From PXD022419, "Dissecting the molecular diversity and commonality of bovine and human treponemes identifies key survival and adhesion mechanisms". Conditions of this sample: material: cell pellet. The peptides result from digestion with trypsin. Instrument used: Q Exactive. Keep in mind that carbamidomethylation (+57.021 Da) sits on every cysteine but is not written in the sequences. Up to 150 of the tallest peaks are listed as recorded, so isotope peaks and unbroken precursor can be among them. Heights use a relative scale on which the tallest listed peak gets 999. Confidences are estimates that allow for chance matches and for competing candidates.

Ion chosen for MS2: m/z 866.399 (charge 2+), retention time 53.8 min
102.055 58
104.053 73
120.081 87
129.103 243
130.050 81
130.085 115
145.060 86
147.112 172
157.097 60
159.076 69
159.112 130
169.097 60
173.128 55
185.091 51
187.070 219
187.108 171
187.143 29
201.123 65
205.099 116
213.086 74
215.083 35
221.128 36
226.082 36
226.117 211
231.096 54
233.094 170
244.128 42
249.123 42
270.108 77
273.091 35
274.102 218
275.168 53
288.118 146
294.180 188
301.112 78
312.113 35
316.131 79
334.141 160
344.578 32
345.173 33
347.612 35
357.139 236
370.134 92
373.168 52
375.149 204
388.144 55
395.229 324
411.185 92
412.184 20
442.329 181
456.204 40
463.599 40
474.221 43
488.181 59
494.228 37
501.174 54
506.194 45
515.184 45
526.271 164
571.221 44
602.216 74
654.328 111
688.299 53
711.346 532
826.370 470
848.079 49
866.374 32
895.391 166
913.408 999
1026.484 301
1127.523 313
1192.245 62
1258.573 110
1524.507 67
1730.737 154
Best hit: VSGETMTISN[Deamidated]GGAMTFK
ID confidence: 0.99
Other candidates: nothing close
Modifications: deamidation on N10
Molecular formula: C72H118N18O27S2
Backbone bonds with an ion: 14 of 16
Protein: Lipoprotein (HMPREF9195_01456, A0AA87NM63)
Protein positions: 96-112
Precursor neutral mass: 1730.783 Da
Matched peaks: [(102.055, "immonium E"), (104.053, "immonium M"), (120.081, "immonium F"), (129.103, "y1-H2O"), (130.085, "y1-NH3"), (145.060, "internal-SG"), (147.112, "y1"), (159.076, "internal-GE-CO"), (159.112, "a2"), (169.097, "b2-H2O"), (173.128, "internal-IS-CO"), (187.070, "internal-GE"), (187.108, "b2"), (201.123, "internal-IS"), (205.099, "internal-TM-CO"), (213.086, "internal-ET-H2O"), (215.083, "internal-TM-H2O"), (221.128, "internal-TF-CO"), (226.117, "b3-H2O"), (231.096, "internal-ET"), (233.094, "internal-TM"), (244.128, "b3"), (249.123, "internal-TF"), (270.108, "internal-GET-H2O"), (274.102, "internal-SGE"), (288.118, "internal-GET"), (294.180, "y2"), (301.112, "internal-N[Deamidated]GGA"), (316.131, "internal-TMT-H2O"), (334.141, "internal-TMT"), (345.173, "a4"), (373.168, "b4"), (375.149, "internal-SGET"), (395.229, "y3"), (456.204, "b5-H2O"), (474.221, "b5"), (526.271, "y4"), (654.328, "y6"), (688.299, "b7-H2O"), (711.346, "y7"), (826.370, "y8"), (895.391, "y9-H2O"), (913.408, "y9"), (1026.484, "y10"), (1127.523, "y11"), (1258.573, "y12")]